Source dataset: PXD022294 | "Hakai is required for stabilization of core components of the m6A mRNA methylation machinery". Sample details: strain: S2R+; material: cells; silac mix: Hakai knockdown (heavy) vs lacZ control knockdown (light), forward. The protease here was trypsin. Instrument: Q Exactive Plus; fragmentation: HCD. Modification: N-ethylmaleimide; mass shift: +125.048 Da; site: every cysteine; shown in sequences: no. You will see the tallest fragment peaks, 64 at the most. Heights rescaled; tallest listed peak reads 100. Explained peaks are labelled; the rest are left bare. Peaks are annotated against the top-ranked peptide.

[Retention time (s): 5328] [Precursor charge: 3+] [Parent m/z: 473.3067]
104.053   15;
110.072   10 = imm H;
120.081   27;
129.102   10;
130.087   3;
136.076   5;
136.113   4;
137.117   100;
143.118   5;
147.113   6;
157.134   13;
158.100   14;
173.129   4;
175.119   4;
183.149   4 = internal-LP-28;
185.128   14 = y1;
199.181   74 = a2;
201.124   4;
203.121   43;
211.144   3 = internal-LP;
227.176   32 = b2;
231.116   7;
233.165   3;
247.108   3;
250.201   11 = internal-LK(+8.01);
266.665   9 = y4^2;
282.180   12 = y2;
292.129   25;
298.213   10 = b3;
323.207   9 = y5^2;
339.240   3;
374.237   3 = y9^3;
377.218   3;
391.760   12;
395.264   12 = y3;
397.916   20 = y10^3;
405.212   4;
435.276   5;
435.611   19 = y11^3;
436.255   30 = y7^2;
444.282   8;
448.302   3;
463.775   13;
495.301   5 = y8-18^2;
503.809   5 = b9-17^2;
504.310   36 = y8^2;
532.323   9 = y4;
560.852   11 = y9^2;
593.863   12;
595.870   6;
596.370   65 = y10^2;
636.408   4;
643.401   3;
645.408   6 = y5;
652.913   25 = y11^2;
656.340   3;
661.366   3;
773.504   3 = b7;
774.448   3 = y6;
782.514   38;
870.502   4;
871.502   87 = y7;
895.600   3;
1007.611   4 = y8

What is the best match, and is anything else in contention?
LLALK(+8.01)PELHLPR(+10.01), near certain, 99%